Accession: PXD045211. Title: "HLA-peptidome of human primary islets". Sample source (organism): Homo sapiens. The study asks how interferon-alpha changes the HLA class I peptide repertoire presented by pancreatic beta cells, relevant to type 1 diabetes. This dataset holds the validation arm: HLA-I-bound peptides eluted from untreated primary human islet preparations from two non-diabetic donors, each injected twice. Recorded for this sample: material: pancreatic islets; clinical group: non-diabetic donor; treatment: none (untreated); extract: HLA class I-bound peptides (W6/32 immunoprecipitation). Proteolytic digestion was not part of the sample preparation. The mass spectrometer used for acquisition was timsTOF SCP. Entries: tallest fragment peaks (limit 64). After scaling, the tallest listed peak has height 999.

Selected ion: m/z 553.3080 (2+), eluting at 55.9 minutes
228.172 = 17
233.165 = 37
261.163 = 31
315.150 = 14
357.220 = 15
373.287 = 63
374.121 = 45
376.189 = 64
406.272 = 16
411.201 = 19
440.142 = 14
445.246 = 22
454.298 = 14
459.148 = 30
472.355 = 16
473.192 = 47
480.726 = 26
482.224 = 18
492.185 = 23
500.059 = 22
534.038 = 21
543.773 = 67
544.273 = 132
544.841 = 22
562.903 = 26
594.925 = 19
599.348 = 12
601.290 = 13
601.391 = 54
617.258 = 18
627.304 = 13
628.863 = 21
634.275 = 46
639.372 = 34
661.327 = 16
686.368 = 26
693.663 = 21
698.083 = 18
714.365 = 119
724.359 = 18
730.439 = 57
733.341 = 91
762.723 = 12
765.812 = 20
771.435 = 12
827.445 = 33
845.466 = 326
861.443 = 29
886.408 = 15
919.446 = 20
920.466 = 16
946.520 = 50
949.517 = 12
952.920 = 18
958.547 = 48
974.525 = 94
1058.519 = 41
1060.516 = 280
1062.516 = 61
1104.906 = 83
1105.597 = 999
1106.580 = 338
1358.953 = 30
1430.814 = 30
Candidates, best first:
#1 FLDEEVKLI 99%
Precursor error: -4.7 ppm
Share of listed intensity explained: 29%
Bonds covered: 8 of 8
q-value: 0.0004
From protein: Ferritin light chain (FTL, P02792)
Stretches of unproven order: none
Peak identities: {"228.172": "y4-NH3^2", "233.165": "a2", "261.163": "b2", "357.220": "internal EVK", "373.287": "y3", "374.121": "internal DEE", "376.189": "b3", "472.355": "y4", "473.192": "internal DEEV", "601.391": "y5", "634.275": "b5", "730.439": "y6", "733.341": "b6", "827.445": "y7-H2O", "845.466": "y7", "861.443": "b7", "946.520": "a8", "958.547": "y8", "974.525": "b8"}